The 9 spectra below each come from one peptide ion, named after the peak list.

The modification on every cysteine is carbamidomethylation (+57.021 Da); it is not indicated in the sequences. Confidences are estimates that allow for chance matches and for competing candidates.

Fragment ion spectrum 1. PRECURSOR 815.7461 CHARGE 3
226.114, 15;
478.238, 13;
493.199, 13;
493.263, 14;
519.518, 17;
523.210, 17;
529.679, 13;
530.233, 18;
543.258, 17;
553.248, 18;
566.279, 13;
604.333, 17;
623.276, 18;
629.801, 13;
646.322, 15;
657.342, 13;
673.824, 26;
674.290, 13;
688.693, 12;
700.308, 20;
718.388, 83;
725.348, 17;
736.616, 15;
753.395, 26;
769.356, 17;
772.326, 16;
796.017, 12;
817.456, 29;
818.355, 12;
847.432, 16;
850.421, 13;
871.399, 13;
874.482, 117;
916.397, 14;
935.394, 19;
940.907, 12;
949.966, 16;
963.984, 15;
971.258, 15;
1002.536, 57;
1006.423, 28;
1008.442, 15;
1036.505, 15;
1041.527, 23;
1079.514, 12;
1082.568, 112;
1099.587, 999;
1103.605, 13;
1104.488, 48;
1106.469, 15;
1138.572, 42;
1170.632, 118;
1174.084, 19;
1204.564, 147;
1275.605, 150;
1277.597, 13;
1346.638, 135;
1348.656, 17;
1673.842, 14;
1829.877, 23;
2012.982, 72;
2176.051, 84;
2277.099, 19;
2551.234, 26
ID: VAVYSPHTAYDAAPQGVNSWLAK (strong, 90%)
Elemental formula: C112H165N29O33
Share of listed intensity explained: 72%
Neutral mass: 2444.216 Da
Explained peaks: y6 (718.388), y7 (817.456), y8 (874.482), y9 (1002.536), y10 (1099.587), y11 (1170.632), y19 (2012.982), y20 (2176.051), b11 (1204.564), b12 (1275.605), b13 (1346.638), b13²⁺ (673.824), y9-NH3²⁺ (493.263), y10-NH3 (1082.568), y16-H2O (1673.842), y20-H2O²⁺ (1079.514)

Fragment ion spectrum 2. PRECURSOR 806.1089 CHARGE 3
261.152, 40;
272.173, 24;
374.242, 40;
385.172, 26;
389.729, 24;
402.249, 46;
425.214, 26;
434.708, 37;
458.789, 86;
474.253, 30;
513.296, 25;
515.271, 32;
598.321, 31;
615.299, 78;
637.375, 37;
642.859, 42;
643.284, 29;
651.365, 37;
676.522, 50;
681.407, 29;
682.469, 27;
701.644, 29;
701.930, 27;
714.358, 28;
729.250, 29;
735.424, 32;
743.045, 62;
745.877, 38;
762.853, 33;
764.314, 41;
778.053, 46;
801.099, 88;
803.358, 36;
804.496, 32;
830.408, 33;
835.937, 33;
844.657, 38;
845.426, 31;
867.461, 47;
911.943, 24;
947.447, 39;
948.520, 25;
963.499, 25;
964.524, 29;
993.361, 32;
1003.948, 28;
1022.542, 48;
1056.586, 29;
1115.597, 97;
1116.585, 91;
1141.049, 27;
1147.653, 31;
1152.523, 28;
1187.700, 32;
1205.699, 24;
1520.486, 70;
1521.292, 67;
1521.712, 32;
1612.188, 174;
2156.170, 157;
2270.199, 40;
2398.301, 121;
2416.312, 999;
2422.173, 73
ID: RPHLSVILVGDNPASHSYVLNK (strong, 90%)
Elemental formula: C108H174N32O31
Share of listed intensity explained: 44%
From protein: Bifunctional methylenetetrahydrofolate dehydrogenase/cyclohydrolase, mitochondrial (Mthfd2, P18155)
Neutral mass: 2415.305 Da
Explained peaks: y2 (261.152), y3 (374.242), y8²⁺ (474.253), y10 (1115.597), b7²⁺ (402.249), b8²⁺ (458.789), b11 (1187.700), b12²⁺ (651.365), b14²⁺ (735.424), b20 (2156.170), b21 (2270.199), b12-NH3²⁺ (642.859), b18-H2O²⁺ (963.499), p (2416.312)

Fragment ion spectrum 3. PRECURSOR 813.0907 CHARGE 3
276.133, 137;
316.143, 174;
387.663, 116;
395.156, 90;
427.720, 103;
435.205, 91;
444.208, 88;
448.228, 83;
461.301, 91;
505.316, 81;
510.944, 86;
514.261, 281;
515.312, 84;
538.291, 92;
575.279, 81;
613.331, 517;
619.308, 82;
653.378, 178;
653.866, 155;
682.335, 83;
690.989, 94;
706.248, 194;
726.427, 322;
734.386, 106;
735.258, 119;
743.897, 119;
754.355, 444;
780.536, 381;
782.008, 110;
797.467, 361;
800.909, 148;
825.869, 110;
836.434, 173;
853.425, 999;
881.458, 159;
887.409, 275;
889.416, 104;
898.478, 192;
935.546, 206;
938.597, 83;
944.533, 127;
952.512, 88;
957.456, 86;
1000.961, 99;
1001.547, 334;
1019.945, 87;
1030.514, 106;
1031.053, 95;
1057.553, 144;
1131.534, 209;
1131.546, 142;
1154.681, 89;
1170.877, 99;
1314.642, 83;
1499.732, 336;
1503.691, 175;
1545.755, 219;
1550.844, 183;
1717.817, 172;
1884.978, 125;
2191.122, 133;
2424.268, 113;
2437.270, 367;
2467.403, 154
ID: KLLAQLLGTSEEDSVVDTIYDK (strong, 90%)
Elemental formula: C107H177N25O39
Share of listed intensity explained: 25%
From protein: MYG1 exonuclease (Myg1, Q9JK81)
Neutral mass: 2436.250 Da
Explained peaks: y4 (538.291), y6 (754.355), y7 (853.425), y8 (952.512), b7 (780.536), b9 (938.597), b11 (1154.681), b9-NH3²⁺ (461.301), b14-H2O²⁺ (734.386), p (2437.270)

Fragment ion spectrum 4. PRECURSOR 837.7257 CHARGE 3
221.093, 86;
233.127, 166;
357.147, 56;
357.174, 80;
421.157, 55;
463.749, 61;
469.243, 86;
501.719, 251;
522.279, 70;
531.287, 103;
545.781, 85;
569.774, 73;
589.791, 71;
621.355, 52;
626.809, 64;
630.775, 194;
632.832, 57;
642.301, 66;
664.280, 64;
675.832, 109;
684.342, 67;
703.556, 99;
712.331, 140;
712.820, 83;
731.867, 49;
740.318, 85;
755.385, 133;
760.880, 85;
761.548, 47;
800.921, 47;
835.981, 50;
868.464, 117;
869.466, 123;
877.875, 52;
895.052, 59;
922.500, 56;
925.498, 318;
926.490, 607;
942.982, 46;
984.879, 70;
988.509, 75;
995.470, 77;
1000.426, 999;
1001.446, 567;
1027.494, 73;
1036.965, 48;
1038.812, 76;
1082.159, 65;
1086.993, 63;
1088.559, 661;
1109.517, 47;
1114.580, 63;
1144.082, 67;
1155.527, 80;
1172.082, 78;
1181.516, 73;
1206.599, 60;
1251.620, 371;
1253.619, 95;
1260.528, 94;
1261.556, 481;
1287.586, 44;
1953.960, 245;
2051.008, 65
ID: RVCEPLLGYYPYPYCYQGGR (strong, 90%)
Elemental formula: C115H163N29O31S2
Share of listed intensity explained: 36%
From protein: Tenomodulin (Tnmd, Q9EP64)
Neutral mass: 2510.155 Da
Explained peaks: y6 (740.318), y8 (1000.426), y10 (1260.528), y10²⁺ (630.775), b5 (642.301), b6 (755.385), b7 (868.464), b8 (925.498), b9 (1088.559), b10 (1251.620), b7 iso1 (869.466)

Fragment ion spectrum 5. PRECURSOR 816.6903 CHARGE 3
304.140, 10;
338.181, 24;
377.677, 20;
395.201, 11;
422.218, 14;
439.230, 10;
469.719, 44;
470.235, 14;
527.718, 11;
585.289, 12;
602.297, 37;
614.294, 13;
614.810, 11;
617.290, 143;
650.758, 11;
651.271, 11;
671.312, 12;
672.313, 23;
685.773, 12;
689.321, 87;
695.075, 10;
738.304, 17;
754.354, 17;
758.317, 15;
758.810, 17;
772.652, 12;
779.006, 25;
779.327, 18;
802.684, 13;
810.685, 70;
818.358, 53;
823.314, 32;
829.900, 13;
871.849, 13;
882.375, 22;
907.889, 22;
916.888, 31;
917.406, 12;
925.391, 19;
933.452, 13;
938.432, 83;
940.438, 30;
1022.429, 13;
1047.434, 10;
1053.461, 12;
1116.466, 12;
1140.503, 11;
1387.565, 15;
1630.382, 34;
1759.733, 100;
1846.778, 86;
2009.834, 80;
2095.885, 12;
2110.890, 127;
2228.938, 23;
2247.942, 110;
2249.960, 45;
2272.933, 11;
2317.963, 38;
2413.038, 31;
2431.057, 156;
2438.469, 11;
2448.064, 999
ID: LSHTYSPFQSCSDPSHPDTER (very strong, 99%)
Elemental formula: C103H150N30O38S
Share of listed intensity explained: 74%
From protein: Chitobiosyldiphosphodolichol beta-mannosyltransferase (Alg1, Q921Q3)
Neutral mass: 2447.049 Da
Explained peaks: y5 (617.290), y6 (754.354), y6²⁺ (377.677), y8 (938.432), y8²⁺ (469.719), y9 (1053.461), y10 (1140.503), y11²⁺ (650.758), y12 (1387.565), y13²⁺ (758.317), y15 (1759.733), y16 (1846.778), y17 (2009.834), y18 (2110.890), y19 (2247.942), b3 (338.181), b4 (439.230), b5 (602.297), b6 (689.321), b8 (933.452), b18²⁺ (1022.429), y12-NH3²⁺ (685.773), y15-NH3²⁺ (871.849), y18-NH3²⁺ (1047.434), y20-NH3 (2317.963), b6-H2O (671.312), b16-NH3²⁺ (907.889), p-H2O³⁺ (810.685), p (2448.064)

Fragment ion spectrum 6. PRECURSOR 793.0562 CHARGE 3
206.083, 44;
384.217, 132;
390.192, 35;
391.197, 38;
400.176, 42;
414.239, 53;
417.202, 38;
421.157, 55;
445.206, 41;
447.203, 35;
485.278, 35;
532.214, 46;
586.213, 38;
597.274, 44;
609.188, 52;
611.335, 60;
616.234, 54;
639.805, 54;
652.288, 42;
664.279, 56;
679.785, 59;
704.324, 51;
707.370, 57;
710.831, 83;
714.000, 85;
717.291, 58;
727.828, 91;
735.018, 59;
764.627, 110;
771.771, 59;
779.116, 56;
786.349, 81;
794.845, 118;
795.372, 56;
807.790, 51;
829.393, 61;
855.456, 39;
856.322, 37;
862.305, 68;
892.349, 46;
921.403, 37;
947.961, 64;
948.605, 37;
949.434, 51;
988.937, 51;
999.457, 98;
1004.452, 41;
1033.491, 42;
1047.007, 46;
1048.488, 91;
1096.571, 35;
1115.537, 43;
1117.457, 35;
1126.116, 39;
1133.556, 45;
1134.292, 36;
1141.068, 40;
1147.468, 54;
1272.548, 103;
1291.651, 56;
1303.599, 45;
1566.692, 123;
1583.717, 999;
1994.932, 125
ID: VGQVVSCNLETGLVCKNEDQK (strong, 90%)
Elemental formula: C97H165N29O36S2
Share of listed intensity explained: 11%
From protein: Mucin-2 (Muc5b, E9Q5I3)
Neutral mass: 2376.147 Da
Explained peaks: y3 (390.192), y7 (921.403), y9 (1133.556), y11 (1291.651), y12²⁺ (710.831), y18²⁺ (1047.007), b4 (384.217), y9-H2O (1115.537), y17-NH3²⁺ (988.937)

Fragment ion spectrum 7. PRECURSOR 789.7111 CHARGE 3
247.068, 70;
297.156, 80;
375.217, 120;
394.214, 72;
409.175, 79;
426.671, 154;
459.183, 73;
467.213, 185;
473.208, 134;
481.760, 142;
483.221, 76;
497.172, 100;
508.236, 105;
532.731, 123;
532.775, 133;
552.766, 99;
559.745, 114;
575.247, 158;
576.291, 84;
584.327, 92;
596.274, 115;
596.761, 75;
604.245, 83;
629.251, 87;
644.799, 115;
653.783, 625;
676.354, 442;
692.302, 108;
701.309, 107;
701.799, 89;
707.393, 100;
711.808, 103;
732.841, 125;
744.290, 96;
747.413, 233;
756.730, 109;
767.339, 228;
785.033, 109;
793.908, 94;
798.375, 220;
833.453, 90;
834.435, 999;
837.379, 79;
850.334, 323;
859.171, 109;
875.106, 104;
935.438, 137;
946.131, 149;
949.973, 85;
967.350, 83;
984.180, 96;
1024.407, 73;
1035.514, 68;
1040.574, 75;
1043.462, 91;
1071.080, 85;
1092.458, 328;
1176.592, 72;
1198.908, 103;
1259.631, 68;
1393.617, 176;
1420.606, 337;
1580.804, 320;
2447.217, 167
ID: AGGMHHVCIEVDNISAAVMDLK (strong, 90%)
Elemental formula: C99H163N29O32S3
Share of listed intensity explained: 43%
From protein: Methylmalonyl-CoA epimerase, mitochondrial (Mcee, Q9D1I5)
Neutral mass: 2366.111 Da
Explained peaks: y3 (375.217), y6 (676.354), y7 (747.413), y8 (834.435), y11 (1176.592), b8 (850.334), b10 (1092.458), b11²⁺ (596.274), b12²⁺ (653.783), b13 (1420.606), b14²⁺ (767.339), b9-H2O²⁺ (473.208), b13-H2O²⁺ (701.799), b16-H2O²⁺ (837.379)

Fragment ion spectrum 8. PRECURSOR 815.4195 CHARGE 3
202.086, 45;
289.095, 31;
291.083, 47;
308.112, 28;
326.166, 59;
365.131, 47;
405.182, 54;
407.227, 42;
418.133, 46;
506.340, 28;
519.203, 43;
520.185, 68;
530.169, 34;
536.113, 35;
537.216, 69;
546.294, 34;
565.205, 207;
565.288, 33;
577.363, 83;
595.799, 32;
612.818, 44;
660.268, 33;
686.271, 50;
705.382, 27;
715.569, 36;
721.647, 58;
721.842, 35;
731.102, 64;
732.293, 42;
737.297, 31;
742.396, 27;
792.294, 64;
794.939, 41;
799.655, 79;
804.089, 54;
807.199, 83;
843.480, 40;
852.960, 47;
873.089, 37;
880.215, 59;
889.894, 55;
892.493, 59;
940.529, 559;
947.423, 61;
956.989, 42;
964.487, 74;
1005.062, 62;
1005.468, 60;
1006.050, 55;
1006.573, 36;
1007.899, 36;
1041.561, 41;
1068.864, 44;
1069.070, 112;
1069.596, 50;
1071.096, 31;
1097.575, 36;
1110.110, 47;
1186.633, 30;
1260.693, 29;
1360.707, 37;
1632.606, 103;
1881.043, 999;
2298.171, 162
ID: FCGAEPPLNVVSSMHQLAVIFK (strong, 90%)
Elemental formula: C111H174N28O30S2
Share of listed intensity explained: 32%
From protein: Membrane frizzled-related protein (Mfrp, Q8K480)
Neutral mass: 2443.237 Da
Explained peaks: y4 (506.340), y5 (577.363), y11 (1260.693), y15²⁺ (843.480), y17²⁺ (940.529), y18²⁺ (1005.062), y20²⁺ (1069.070), b2 (308.112), b3 (365.131), b5 (565.205), b21 (2298.171), y9-NH3 (1069.596), a5 (537.216), VSSM internal (405.182)

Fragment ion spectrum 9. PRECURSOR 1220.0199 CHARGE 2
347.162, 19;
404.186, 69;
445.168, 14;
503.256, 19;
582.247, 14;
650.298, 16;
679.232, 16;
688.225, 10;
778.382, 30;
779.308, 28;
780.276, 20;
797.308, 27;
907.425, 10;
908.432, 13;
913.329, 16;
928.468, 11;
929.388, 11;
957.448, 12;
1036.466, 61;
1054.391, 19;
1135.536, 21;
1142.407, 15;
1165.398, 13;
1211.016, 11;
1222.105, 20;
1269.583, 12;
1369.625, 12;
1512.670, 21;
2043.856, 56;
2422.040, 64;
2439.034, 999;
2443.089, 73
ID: TYMSENAMGSTMVEEQFVGGDR (strong, 90%)
Elemental formula: C100H155N27O38S3
Share of listed intensity explained: 22%
From protein: GPI-anchor transamidase component GPAA1 (Gpaa1, Q9WTK3)
Neutral mass: 2438.025 Da
Explained peaks: y3 (347.162), y4 (404.186), y5 (503.256), y7 (778.382), y8 (907.425), y9 (1036.466), y10 (1135.536), y19 (2043.856), b7 (797.308), b7-H2O (779.308), b7-NH3 (780.276), b10-H2O (1054.391), p-H2O²⁺ (1211.016)

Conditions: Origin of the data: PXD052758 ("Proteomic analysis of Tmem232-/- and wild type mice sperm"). The sample derives from Mus musculus. The enzyme used for digestion was trypsin. Instrument = timsTOF Pro. The peak lists were processed by MaxQuant, which moves fragments of known charge to their 1+ m/z.